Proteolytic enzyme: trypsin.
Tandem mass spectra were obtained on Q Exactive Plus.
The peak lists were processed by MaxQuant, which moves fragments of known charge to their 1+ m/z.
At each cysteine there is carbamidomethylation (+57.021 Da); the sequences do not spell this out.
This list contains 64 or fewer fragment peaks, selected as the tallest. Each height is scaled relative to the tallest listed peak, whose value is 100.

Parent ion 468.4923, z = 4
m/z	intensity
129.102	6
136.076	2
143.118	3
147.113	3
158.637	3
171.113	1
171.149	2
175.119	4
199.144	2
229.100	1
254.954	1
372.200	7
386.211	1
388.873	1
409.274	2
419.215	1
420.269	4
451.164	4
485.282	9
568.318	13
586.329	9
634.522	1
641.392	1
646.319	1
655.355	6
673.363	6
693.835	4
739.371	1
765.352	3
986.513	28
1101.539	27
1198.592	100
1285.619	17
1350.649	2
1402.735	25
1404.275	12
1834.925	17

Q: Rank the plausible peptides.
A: RQSLTSPDSQSARPANR (prob. 0.99)

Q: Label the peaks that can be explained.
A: 175.119 [y1+], 386.211 [y7++], 986.513 [y9+], 1101.539 [y10+], 1198.592 [y11+], 1285.619 [y12+], 693.835 [y13++], 372.200 [b3+], 485.282 [b4+], 586.329 [b5+], 673.363 [b6+], 568.318 [b5-H2O+], 655.355 [b6-H2O+]